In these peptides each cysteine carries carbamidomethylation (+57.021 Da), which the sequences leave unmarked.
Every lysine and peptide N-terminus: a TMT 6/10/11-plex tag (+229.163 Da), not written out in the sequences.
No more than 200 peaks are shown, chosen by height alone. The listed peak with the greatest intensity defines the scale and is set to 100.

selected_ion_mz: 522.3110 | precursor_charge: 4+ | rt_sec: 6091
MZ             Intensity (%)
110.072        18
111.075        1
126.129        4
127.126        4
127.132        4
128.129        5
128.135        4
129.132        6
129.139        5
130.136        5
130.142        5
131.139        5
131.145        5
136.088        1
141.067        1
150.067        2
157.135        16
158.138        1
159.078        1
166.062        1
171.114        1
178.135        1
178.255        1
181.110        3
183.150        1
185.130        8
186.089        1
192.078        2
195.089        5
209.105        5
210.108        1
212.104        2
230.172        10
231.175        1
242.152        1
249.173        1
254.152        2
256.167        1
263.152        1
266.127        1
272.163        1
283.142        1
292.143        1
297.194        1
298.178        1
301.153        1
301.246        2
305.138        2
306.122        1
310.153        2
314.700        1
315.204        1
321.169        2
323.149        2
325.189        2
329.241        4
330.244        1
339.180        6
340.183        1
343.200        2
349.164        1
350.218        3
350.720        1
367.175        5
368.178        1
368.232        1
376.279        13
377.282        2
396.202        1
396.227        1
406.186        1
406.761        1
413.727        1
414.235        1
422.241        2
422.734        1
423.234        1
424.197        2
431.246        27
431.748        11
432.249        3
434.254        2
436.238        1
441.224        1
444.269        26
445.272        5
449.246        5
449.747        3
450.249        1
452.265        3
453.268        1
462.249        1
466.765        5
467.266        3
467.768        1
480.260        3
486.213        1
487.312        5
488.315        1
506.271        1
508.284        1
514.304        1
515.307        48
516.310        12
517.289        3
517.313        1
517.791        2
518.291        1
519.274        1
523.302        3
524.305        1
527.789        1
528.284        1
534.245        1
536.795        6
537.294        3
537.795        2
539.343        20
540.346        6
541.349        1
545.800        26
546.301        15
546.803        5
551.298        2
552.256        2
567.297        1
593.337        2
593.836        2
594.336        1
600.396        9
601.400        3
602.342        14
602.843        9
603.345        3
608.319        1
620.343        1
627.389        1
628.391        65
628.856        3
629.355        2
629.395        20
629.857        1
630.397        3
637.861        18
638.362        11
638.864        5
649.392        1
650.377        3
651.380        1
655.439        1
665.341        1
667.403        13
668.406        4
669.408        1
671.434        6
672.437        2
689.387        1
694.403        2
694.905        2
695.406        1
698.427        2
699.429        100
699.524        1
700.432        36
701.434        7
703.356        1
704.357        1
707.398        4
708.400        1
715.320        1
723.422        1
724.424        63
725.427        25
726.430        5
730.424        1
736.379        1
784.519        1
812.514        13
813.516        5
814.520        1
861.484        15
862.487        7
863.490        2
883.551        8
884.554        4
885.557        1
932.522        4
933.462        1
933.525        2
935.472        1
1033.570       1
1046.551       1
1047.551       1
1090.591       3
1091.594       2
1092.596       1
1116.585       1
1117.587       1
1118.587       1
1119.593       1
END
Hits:
1. VDALAIAIGTAHGQYK (near certain, 99%)
Modifications: only the fixed ones
Monoisotopic mass: 2085.1988 Da
Precursor error: +7.7 ppm
Intensity explained: 90%
Backbone bonds with an ion: 15 of 15
Protein: Fructose-1,6-bisphosphate aldolase, class II (Dhaf_4839, B8FZ82)
Protein's organism: Desulfitobacterium hafniense
Precursor neutral mass: 2085.215 Da
Fragment ions: 110.072 imm H, 111.075 imm H M+1, 126.129 reporter ion, 127.126 reporter ion, 127.132 reporter ion, 128.129 reporter ion, 128.135 reporter ion, 129.132 reporter ion, 129.139 reporter ion, 130.136 reporter ion, 130.142 reporter ion, 131.139 reporter ion, 131.145 reporter ion, 141.067 internal GT-H2O, 157.135 internal AL-CO, 158.138 internal AL-CO M+1, 159.078 internal GT, 171.114 internal IG, 181.110 internal AH-CO, 185.130 internal AL, 186.089 internal GQ, 195.089 internal HG, 209.105 internal AH, 210.108 internal AH M+1, 230.172 tag ion, 231.175 tag ion M+1, 242.152 internal AIG, 254.152 internal IGT-H2O, 256.167 internal ALA, 266.127 internal AHG, 272.163 internal IGT, 292.143 internal TAH-H2O, 301.246 a1, 310.153 internal TAH, 323.149 internal HGQ, 329.241 b1, 330.244 b1 M+1, 343.200 internal AIGT, 367.175 internal GTAH, 368.178 internal GTAH M+1, 376.279 y1, 377.282 y1 M+1, 422.734 y5-NH3++, 423.234 y5-NH3++ M+1, 431.246 y5++, 431.748 y5++ M+1, 432.249 y5++ M+2, 444.269 b2, 445.272 b2 M+1, 466.765 y6++, 467.266 y6++ M+1, 467.768 y6++ M+2, 486.213 internal HGQY, 487.312 a3, 488.315 a3 M+1, 508.284 y7-H2O++, 515.307 b3, 516.310 b3 M+1, 517.289 y7++, 517.313 b3 M+2, 517.791 y7++ M+1, 518.291 y7++ M+2, 536.795 y8-H2O++, 537.294 y8-H2O++ M+1, 537.795 y8-H2O++ M+2, 539.343 y2, 540.346 y2 M+1, 541.349 y2 M+2, 545.800 y8++, 546.301 y8++ M+1, 546.803 y8++ M+2, 593.337 y9-H2O++, 593.836 y9-H2O++ M+1, 594.336 y9-H2O++ M+2, 600.396 a4, 601.400 a4 M+1, 602.342 y9++, 602.843 y9++ M+1, 603.345 y9++ M+2, 628.391 b4, 628.856 y10-H2O++, 629.355 y10-H2O++ M+1, 629.395 b4 M+1, 629.857 y10-H2O++ M+2, 630.397 b4 M+2, 637.861 y10++, 638.362 y10++ M+1, 638.864 y10++ M+2, 649.392 y3-H2O, 650.377 y3-NH3, 651.380 y3-NH3 M+1, 667.403 y3, 668.406 y3 M+1, 669.408 y3 M+2, 671.434 a5, 672.437 a5 M+1, 694.403 y11++, 694.905 y11++ M+1, 695.406 y11++ M+2, 699.429 b5, 700.432 b5 M+1, 701.434 b5 M+2, 707.398 y4-NH3, 708.400 y4-NH3 M+1, 724.424 y4, 725.427 y4 M+1, 726.430 y4 M+2, 784.519 a6, 812.514 b6, 813.516 b6 M+1, 814.520 b6 M+2, 861.484 y5, 862.487 y5 M+1, 863.490 y5 M+2, 883.551 b7, 884.554 b7 M+1, 885.557 b7 M+2, 932.522 y6, 933.525 y6 M+1, 1033.570 y7, 1090.591 y8, 1091.594 y8 M+1, 1092.596 y8 M+2

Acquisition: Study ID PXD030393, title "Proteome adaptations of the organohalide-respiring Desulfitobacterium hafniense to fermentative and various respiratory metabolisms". The sample was sourced from Desulfitobacterium hafniense DCB-2. The sample: strain: DCB-2; material: cells; extract: OFF-Gel peptide fraction; fraction: 09. Cleaved with trypsin. Which instrument and fragmentation? Orbitrap Fusion Lumos and HCD.